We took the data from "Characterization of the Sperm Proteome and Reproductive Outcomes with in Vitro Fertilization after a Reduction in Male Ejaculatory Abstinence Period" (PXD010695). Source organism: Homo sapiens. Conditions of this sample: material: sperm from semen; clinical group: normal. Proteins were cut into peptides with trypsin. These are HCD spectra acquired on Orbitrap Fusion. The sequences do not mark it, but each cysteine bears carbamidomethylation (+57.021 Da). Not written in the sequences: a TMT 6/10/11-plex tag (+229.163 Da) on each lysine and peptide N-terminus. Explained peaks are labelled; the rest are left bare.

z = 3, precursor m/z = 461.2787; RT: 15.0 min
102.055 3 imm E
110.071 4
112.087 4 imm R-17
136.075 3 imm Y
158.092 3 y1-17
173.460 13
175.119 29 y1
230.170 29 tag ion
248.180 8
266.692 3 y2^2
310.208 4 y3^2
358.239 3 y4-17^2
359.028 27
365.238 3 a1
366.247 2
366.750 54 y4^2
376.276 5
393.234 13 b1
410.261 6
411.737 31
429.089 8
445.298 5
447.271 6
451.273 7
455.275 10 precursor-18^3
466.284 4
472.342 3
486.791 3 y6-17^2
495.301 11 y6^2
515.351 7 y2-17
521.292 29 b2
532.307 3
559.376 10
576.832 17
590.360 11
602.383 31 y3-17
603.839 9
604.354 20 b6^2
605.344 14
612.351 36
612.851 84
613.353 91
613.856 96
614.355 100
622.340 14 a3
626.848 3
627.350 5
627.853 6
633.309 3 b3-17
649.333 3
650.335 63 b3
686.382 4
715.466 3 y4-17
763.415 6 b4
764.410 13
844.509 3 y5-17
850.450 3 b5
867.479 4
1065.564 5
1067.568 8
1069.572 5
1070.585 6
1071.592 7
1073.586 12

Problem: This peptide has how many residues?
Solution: The peptide is 7 residues long.

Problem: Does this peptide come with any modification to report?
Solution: No, there is none to report.

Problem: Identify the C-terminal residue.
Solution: The residue is arginine (R).

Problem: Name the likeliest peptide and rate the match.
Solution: YQEISKR
Estimated confidence: confident, 99%
Other possibilities: none

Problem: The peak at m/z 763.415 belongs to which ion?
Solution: m/z 763.415 = b4; the first 4 residues (YQEI), charge 1+.

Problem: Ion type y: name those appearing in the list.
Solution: y1, y2, y3, y4 and y6.

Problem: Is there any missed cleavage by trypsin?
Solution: Yes, 1; the enzyme did not cut after K6.

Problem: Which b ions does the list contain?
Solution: b1, b2, b3, b4, b5 and b6.